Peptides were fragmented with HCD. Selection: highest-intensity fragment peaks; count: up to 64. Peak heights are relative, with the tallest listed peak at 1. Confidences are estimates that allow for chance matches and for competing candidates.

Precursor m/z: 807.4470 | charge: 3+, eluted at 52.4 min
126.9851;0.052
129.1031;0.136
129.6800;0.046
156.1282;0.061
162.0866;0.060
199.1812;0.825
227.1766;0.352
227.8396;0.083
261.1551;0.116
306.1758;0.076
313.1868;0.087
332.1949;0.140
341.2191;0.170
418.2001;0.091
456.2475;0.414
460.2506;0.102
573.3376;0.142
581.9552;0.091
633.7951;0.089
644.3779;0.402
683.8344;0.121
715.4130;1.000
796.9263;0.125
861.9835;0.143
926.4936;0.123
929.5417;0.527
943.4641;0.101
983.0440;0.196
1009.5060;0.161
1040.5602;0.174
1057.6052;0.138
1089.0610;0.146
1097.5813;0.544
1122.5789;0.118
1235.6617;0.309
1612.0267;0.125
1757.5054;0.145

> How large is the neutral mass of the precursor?
2419.319 Da; that is (m/z − 1.00728) times 3.

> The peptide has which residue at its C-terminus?
Lysine [K].

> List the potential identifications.
LLNDIESSHLLQQTIAALQANK
Certainty: 0.99

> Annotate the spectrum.
715.4130 y7, 199.1812 a2, 1097.5813 y20(2+), 929.5417 y9, 456.2475 b4, 644.3779 y6, 227.1766 b2, 1235.6617 b11, 983.0440 y18(2+), 1040.5602 y19(2+), 341.2191 b3, 1009.5060 b9, 1089.0610 y20-NH3(2+), 861.9835 y16(2+), 573.3376 y5, 332.1949 y3, 1057.6052 y10, 129.1031 y1-H2O, 796.9263 b14(2+), 926.4936 y17(2+), 1122.5789 b10, 261.1551 y2, 460.2506 y4, 313.1868 int. ALQ

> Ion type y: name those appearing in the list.
y2, y3, y4, y5, y6, y7, y9, y10, y16, y17, y18, y19 and y20.